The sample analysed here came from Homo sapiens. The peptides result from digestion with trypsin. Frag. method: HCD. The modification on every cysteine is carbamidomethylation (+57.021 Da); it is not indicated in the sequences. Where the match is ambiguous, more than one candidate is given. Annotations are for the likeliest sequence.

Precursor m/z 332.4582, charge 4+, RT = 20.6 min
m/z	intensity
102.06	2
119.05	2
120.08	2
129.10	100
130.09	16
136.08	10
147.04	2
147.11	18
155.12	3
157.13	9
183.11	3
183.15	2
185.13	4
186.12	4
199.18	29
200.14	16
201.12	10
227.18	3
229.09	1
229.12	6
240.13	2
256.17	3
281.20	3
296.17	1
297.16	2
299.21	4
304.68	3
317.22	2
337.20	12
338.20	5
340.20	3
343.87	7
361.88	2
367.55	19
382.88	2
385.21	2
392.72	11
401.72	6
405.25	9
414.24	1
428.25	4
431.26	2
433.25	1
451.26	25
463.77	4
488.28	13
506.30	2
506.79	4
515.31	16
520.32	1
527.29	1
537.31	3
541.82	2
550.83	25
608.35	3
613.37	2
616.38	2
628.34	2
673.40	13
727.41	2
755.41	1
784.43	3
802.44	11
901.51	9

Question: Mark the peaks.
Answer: [(147.11, "y1 +K"), (317.22, "y3 +GI"), (431.26, "y4 +N"), (488.28, "y5 +G"), (616.38, "y6 +K"), (673.40, "y7 +G"), (337.20, "y7 2+"), (802.44, "y8 +E"), (401.72, "y8 2+"), (901.51, "y9 +V"), (451.26, "y9 2+"), (515.31, "y10 2+ +K"), (343.87, "y10 3+"), (550.83, "y11 2+ +A"), (367.55, "y11 3+"), (405.25, "y12 3+ +I"), (227.18, "b2 +LI"), (129.10, "y1-H2O"), (130.09, "y1-NH3"), (299.21, "y3-H2O"), (414.24, "y4-NH3"), (784.43, "y8-H2O"), (392.72, "y8-H2O 2+"), (506.30, "y10-H2O 2+"), (506.79, "y10-NH3 2+"), (541.82, "y11-H2O 2+"), (199.18, "a2"), (157.13, "int(IA-CO)"), (185.13, "int(IA)"), (186.12, "int(GK)"), (200.14, "int(AK)"), (201.12, "int(VE-CO)"), (229.09, "int(GNG)"), (229.12, "int(VE)"), (428.25, "int(AKVE)"), (102.06, "immonium E")]

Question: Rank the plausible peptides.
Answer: LIAKVEGKGNGIK (very high, 99%)

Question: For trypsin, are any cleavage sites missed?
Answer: The chain stayed uncut after K4 and K8, which makes 2.